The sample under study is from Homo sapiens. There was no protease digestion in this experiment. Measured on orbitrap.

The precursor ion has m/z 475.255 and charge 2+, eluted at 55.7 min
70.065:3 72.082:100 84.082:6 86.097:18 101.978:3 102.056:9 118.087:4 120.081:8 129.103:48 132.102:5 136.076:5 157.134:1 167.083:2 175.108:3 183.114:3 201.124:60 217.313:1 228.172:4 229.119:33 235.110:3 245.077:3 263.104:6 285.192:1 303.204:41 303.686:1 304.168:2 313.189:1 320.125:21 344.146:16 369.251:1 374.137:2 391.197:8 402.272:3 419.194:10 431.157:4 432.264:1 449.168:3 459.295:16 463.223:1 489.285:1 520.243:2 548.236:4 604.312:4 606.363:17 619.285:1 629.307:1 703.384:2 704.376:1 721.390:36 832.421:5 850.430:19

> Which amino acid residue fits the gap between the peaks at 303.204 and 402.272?
The residue matching the gap of 99.068 is valine (V), residue mass 99.068.

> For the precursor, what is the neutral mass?
948.495 Da, the result of (m/z minus 1.00728) times 2.

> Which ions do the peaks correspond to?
[(118.087, "y1 +V"), (175.108, "y2 +G"), (303.204, "y3 +K"), (402.272, "y4 +V"), (459.295, "y5 +G"), (606.363, "y6 +F"), (303.686, "y6^2"), (721.390, "y7 +D"), (850.430, "y8 +E"), (229.119, "b2 +VE"), (344.146, "b3 +D"), (548.236, "b5 +FG"), (832.421, "b8 +VKG"), (285.192, "y3-H2O"), (703.384, "y7-H2O"), (201.124, "a2"), (520.243, "a5"), (228.172, "int VK"), (235.110, "int DF-CO"), (245.077, "int ED"), (263.104, "int DF"), (304.168, "int FGV"), (320.125, "int DFG"), (419.194, "int DFGV"), (432.264, "int FGVK"), (449.168, "int EDFG"), (72.082, "imm(V)"), (84.082, "imm(K-NH3)"), (102.056, "imm(E)"), (120.081, "imm(F)")]

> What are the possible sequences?
VEDFGVKGV 99%

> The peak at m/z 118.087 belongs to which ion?
Peak m/z 118.087 -> y1: the last residue (V), charge 1+.

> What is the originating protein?
Ubiquitin carboxyl-terminal hydrolase BAP1 (BAP1, Q92560), residues 19 to 27.

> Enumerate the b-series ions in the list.
b2, b3, b5 and b8.

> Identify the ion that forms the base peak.
At m/z 72.082: imm(V), corresponding to the immonium ion of valine.